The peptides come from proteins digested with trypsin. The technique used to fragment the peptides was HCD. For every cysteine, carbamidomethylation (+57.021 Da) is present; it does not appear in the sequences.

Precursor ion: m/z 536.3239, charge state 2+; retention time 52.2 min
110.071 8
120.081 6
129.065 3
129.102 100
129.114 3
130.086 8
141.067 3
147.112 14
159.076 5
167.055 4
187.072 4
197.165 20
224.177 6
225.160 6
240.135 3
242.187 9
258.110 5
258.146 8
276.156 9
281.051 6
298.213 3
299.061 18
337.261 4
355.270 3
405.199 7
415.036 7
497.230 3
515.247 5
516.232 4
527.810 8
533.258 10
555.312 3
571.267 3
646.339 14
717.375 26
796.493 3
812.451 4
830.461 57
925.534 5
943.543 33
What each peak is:
* 129.10 = y1-H2O+
* 130.09 = y1-NH3+
* 147.11 = y1+
* 224.18 = b2-H2O+
* 225.16 = b2-NH3+
* 242.19 = b2+
* 258.11 = internal-QE
* 258.15 = y2-H2O+
* 276.16 = y2+
* 298.21 = internal-LLA
* 337.26 = b3-H2O+
* 355.27 = b3+
* 405.20 = y3+
* 515.25 = y4-H2O+
* 516.23 = y4-NH3+
* 527.81 = precursor-NH3++
* 533.26 = y4+
* 646.34 = y5+
* 717.38 = y6+
* 796.49 = b7+
* 812.45 = y7-H2O+
* 830.46 = y7+
* 925.53 = b8+
* 943.54 = y8+
Best candidate: KLLALQEEK - very high, 99%
Mods: none; Monoisotopic mass: 1070.6336 Da; Bond coverage: 8 of 8; Specificity: one end was not made by the enzyme